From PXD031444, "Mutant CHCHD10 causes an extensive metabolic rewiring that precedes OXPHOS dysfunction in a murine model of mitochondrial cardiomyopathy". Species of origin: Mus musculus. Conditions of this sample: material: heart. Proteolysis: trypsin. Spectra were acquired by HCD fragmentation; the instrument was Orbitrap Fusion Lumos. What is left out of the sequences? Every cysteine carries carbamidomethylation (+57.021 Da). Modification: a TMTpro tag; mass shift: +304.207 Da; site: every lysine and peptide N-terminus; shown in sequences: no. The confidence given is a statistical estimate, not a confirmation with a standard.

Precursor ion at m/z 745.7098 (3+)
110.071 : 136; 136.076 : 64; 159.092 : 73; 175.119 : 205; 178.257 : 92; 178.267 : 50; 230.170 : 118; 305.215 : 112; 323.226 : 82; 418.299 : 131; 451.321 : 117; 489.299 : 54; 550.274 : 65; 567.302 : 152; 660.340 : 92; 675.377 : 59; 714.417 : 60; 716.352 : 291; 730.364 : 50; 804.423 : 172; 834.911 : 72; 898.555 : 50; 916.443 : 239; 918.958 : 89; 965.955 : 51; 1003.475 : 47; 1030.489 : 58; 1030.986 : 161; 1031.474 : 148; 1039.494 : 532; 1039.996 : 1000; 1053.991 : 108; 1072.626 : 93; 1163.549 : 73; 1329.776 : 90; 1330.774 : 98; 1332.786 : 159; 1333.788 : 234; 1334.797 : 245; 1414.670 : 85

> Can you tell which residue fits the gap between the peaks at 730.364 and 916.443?
The gap amounts to 186.079; the matching residue is tryptophan (W) at residue mass 186.079.

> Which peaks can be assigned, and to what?
y1 = 175.12 | y5 = 567.30 | y6 = 730.36 | y7 = 916.44 | y8 = 1031.47 | y11²⁺ = 716.35 | b2 = 489.30 | b3 = 675.38 | b4 = 804.42 | b8²⁺ = 660.34 | b10²⁺ = 834.91 | b12²⁺ = 918.96 | y5-NH3 = 550.27 | y11-NH3 = 1414.67 | imm(H) = 110.07 | imm(Y) = 136.08 | imm(W) = 159.09 | whole tag = 305.22

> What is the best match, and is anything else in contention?
PSWEPFRDWYPAHSR
Certainty: near certain

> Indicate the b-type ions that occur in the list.
b2, b3, b4, b8, b10 and b12.